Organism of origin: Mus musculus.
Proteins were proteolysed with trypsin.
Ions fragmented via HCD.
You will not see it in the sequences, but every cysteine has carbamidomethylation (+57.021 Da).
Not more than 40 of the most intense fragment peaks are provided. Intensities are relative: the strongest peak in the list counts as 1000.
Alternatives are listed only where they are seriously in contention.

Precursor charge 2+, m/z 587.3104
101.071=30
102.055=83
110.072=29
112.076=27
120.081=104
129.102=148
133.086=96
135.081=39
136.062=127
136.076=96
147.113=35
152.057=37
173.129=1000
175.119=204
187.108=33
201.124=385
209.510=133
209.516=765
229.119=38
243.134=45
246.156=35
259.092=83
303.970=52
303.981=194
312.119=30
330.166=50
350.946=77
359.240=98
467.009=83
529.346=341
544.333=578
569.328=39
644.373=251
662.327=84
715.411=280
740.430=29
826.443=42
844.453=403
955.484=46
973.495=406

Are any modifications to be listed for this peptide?
None.

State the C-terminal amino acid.
That is arginine (R).

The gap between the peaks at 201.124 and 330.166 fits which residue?
The step is 129.042; glutamate (E) has residue mass 129.043 and matches it.

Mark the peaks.
175.119 (y1) | 246.156 (y2) | 359.240 (y3) | 529.346 (y5) | 644.373 (y6) | 715.411 (y7) | 844.453 (y8) | 973.495 (y9) | 201.124 (b2) | 330.166 (b3) | 826.443 (y8-H2O) | 955.484 (y9-H2O) | 173.129 (a2) | 243.134 (internal-LE) | 259.092 (internal-EE) | 102.055 (immonium E)

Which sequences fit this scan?
SLEEADGLLAR
Chance of being right: 99%

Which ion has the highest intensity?
m/z 173.129 is due to a2, that is, the first 2 residues (SL), charge 1+, minus CO.